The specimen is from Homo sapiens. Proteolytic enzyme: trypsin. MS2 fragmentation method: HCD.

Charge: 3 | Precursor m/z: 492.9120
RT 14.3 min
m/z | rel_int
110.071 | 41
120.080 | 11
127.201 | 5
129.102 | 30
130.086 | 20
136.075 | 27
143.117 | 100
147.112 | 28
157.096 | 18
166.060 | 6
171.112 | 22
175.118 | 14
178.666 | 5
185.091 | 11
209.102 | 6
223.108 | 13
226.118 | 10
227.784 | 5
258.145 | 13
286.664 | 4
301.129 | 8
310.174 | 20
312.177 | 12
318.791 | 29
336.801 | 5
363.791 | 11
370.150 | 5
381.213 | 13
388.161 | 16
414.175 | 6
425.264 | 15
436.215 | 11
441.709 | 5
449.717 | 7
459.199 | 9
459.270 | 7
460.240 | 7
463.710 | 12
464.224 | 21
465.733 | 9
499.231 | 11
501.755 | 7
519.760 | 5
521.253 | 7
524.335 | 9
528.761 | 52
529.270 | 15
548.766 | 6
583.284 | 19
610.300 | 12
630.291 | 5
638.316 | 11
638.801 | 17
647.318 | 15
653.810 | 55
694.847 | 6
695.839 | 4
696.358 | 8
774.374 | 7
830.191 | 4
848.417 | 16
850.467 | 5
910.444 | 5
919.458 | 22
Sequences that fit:
* AVSYHASGHSVAYK (confidence 0.99)
PTMs: none; Chemical formula: C66H97N19O20; Matched intensity: 58%; Protein match: Claudin-18 (CLDN18, P56856); Position in protein: 208-221; Organism: Homo sapiens; Observed mass: 1475.714 Da; Order not shown by the fragments: A1-V2, S7-S10
Fragment ions: immonium H at 110.07; y1-H2O at 129.10; y1-NH3 at 130.09; immonium Y at 136.08; a2 at 143.12; y1 at 147.11; b2 at 171.11; internal HA at 209.10; b3 at 258.15; internal YH at 301.13; y2 at 310.17; internal SYH-H2O at 370.15; y3 at 381.21; internal SYH at 388.16; internal SYHA at 459.20; y9++ at 460.24; b10++ at 499.23; y10-H2O++ at 519.76; y10++ at 528.76; b11++ at 548.77; y11++ at 610.30; y12++ at 653.81; y8 at 848.42; y9 at 919.46